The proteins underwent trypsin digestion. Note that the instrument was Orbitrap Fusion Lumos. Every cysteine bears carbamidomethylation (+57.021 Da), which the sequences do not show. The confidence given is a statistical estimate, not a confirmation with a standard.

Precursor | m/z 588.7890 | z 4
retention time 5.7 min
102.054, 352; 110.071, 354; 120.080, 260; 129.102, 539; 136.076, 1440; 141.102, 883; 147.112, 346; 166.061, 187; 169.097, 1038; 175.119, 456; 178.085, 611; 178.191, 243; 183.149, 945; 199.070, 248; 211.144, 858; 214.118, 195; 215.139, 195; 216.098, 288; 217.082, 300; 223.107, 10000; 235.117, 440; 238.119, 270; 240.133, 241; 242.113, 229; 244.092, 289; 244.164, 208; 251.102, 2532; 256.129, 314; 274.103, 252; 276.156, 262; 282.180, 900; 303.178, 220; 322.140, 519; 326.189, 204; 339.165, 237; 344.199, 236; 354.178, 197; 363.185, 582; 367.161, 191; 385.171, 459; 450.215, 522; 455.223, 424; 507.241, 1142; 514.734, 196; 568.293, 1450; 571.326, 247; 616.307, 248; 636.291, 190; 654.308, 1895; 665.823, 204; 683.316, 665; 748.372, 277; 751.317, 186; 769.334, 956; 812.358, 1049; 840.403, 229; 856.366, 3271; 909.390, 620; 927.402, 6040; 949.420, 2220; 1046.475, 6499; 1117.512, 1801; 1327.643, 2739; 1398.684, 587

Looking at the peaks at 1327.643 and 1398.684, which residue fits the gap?
The gap equals 71.041 and corresponds to alanine (A), which has a residue mass of 71.037.

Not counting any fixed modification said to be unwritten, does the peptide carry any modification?
No.

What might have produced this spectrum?
GGVGTTPASEPAPLAPHEDHQQR (confidence 0.99)

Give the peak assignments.
- 1046.475: y8
- 1327.643: y11
- 949.420: y7
- 1117.512: y9
- 568.293: y4
- 812.358: y6
- 282.180: int APL
- 683.316: y5
- 1398.684: y12
- 385.171: int PASE
- 175.119: y1
- 455.223: b6-H2O
- 110.071: imm(H)
- 102.054: imm(E)
- 256.129: int PAS
- 748.372: y13++
- 238.119: int PAS-H2O
- 303.178: y2
- 354.178: b5-H2O
- 514.734: y8-H2O++
- 214.118: b3

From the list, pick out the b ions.
b3.

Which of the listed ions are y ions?
y1, y2, y4, y5, y6, y7, y8, y9, y11, y12 and y13.

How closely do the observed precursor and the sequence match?
Since the calculated m/z is 588.7886, the error works out to +0.6 ppm.

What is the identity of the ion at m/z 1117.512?
The peak at m/z 1117.512 belongs to y9, i.e. the last 9 residues (APHEDHQQR), charge 1+.